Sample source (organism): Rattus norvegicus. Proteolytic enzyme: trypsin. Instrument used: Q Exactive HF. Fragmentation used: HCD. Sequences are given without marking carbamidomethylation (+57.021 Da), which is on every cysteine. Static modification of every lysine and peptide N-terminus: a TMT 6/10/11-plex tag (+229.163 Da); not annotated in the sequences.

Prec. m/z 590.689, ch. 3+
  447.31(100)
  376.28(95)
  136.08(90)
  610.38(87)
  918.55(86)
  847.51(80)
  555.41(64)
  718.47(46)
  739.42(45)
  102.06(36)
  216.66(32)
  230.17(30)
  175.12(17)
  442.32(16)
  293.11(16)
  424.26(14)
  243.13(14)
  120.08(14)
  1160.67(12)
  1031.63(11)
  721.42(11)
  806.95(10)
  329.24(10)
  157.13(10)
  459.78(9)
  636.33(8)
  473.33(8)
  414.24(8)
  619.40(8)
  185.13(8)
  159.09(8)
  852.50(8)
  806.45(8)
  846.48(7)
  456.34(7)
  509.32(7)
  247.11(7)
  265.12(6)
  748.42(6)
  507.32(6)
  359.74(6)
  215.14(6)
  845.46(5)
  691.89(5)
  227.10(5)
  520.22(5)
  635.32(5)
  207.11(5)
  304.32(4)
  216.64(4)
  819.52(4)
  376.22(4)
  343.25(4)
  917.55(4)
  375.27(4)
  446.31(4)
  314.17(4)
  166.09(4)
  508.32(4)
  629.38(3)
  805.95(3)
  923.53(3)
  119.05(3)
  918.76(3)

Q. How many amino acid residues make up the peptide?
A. Residue count: 11.

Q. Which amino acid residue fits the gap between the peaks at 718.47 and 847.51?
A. Gap 129.04: glutamate (E), residue mass 129.04.

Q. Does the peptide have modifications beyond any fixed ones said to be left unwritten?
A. None.

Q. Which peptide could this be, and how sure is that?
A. VLLYEALEYAK, 0.99

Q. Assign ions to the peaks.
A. {"immonium E": 102.06, "immonium Y": 136.08, "internal AL-CO": 157.13, "internal AL": 185.13, "internal LE-CO": 215.14, "whole tag": 230.17, "internal LE": 243.13, "internal YE-CO": 265.12, "internal YE": 293.11, "internal EAL": 314.17, "b1": 329.24, "y1": 376.28, "b2": 442.32, "y2": 447.31, "b3": 555.41, "y3": 610.38, "b4": 718.47, "y10^2+": 721.42, "y4": 739.42, "a5": 819.52, "b5": 847.51, "y5": 852.50, "b6": 918.55, "b7": 1031.63, "b8": 1160.67}

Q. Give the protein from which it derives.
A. Regulator of microtubule dynamics protein 1 (Rmdn1, Q4G069), residues 141 to 151.

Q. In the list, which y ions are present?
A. y1, y2, y3, y4, y5 and y10.